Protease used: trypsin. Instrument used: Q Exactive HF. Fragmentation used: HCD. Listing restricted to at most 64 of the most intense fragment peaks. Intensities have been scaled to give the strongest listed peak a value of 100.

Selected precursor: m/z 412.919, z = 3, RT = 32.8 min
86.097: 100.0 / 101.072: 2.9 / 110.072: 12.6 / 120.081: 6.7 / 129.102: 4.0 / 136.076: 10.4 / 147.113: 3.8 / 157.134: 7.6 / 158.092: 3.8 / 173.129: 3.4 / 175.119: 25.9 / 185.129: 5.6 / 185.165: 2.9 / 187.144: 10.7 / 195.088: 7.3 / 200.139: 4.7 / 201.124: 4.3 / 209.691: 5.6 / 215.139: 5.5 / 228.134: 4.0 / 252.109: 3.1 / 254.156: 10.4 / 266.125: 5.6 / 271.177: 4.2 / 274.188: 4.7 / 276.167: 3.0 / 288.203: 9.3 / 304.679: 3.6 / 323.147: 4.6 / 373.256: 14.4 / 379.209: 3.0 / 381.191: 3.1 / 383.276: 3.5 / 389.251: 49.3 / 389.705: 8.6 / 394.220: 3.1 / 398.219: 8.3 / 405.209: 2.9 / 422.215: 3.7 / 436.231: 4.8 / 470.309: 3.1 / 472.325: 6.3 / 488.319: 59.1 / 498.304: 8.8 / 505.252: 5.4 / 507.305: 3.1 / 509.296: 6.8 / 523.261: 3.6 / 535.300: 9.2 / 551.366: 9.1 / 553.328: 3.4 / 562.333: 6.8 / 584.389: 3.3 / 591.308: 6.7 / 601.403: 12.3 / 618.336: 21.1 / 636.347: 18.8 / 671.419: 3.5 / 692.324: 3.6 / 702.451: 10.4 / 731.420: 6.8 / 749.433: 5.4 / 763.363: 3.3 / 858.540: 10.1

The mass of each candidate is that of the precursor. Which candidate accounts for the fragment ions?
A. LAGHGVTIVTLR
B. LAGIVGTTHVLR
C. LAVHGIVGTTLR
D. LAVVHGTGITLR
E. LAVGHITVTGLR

Choice A, LAGHGVTIVTLR.

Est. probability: 99%
Assigned peaks: 86.097 imm. L/I, 110.072 imm. H, 157.134 a2, 158.092 y1-NH3, 173.129 VT-CO internal, 175.119 y1, 185.129 b2, 187.144 TI-CO internal, 195.088 GH internal, 201.124 VT internal, 215.139 TI internal, 252.109 GHG internal, 266.125 AGH internal, 271.177 y2-NH3, 288.203 y2, 323.147 AGHG internal, 379.209 b4, 389.251 y3, 436.231 b5, 470.309 y4-H2O, 488.319 y4, 498.304 y9++, 507.305 a6, 535.300 b6, 553.328 y11-H2O++, 562.333 y11++, 601.403 y5, 618.336 b7-H2O, 636.347 b7, 702.451 y6, 731.420 b8-H2O, 749.433 b8, 858.540 y8